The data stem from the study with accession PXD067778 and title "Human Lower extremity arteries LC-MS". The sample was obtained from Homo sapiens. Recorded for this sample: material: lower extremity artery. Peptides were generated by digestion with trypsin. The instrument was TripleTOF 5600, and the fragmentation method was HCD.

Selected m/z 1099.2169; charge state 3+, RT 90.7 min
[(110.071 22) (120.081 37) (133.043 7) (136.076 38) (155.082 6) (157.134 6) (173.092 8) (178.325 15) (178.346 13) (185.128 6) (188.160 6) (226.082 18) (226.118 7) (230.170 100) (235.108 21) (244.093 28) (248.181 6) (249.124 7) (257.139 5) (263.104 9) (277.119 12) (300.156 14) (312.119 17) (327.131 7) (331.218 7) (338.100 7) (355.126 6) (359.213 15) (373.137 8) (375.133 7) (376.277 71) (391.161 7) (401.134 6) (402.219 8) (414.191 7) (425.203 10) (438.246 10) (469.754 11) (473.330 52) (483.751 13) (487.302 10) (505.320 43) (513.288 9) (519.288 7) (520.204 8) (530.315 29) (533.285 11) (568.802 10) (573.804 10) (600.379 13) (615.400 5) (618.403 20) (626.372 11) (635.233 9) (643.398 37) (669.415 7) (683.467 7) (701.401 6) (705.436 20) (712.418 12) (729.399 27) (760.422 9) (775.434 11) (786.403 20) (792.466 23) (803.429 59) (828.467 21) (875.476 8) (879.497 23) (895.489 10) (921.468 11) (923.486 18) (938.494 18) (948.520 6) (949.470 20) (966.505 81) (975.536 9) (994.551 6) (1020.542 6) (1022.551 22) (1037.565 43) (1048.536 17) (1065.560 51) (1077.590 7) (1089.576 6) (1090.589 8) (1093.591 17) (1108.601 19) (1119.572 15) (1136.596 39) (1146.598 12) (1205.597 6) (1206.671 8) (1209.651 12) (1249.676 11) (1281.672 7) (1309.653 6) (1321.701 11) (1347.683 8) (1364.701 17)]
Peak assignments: {"376.277": "y1 +K[TMT6plex]", "505.320": "y2 +E", "618.403": "y3 +L", "705.436": "y4 +S", "792.466": "y5 +S", "879.497": "y6 +S", "1037.565": "y8 +AS", "519.288": "y8++", "1108.601": "y9 +A", "487.302": "b2 +EK[TMT6plex]", "760.422": "b4 +LC[Carbamidomethyl]", "923.486": "b5 +Y", "1022.551": "b6 +V", "1093.591": "b7 +A", "1206.671": "b8 +L", "1321.701": "b9 +D", "775.434": "y5-NH3", "948.520": "y7-H2O", "1020.542": "y8-NH3", "1090.589": "y9-H2O", "895.489": "a5", "300.156": "internal ALD", "520.204": "internal DFEQ", "120.081": "imm F", "133.043": "imm C(cam)", "136.076": "imm Y", "230.170": "tag ion"}
Possible peptides: {"EK[TMT6plex]LC[Carbamidomethyl]YVALDFEQEMAMAASSSSLEK[TMT6plex]": 0.99}
Calculated mass: 3294.6228 Da | Precursor mass error: +1.8 ppm | Protein match: POTE ankyrin domain family member I (POTEI, P0CG38) | Location: 914-938